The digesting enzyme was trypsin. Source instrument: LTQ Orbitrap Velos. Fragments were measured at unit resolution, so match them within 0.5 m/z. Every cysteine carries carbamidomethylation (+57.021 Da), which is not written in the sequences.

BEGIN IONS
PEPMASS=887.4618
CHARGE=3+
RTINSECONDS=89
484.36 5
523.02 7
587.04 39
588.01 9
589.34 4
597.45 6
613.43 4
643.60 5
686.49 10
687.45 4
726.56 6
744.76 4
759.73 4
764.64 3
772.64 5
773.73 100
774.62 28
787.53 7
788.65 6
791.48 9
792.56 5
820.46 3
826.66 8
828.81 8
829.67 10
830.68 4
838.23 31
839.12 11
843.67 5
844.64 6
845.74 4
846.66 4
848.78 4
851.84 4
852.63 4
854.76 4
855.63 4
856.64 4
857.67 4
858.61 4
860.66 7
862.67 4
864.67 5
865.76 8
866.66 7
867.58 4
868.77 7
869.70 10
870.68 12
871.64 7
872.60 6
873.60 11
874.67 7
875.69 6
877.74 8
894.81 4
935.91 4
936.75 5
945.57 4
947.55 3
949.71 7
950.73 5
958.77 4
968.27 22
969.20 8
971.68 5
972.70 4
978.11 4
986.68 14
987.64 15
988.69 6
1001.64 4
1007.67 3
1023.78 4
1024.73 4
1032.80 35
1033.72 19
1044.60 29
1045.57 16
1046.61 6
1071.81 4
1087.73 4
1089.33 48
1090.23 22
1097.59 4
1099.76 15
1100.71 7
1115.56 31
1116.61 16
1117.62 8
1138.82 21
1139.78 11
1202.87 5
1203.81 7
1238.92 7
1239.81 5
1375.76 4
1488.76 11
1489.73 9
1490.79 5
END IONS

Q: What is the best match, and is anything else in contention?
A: LAAEVLEM[+15.9949]IEPYIKPGVTTGELDR, 0.99

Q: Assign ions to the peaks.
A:
589.34  y5
791.48  y7
947.55  y9
1044.60  y10
587.04  y11++
643.60  y12++
773.73  y14++
838.23  y15++
968.27  y17++
1032.80  y18++
1089.33  y19++
1138.82  y20++
484.36  b5
597.45  b6
873.60  b8
1115.56  b10
1375.76  b12
1488.76  b13
792.56  y7 isotope
874.67  b8 isotope
1045.57  y10 isotope
1116.61  b10 isotope
1489.73  b13 isotope

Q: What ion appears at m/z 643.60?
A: The m/z 643.60 peak is y12++, meaning the last 12 residues (IKPGVTTGELDR), charge 2+.

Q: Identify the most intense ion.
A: Identity of m/z 773.73: y14++ - the last 14 residues (PYIKPGVTTGELDR), charge 2+.

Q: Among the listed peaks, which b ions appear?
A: b5, b6, b8, b10, b12 and b13.

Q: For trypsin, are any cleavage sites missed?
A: None were missed.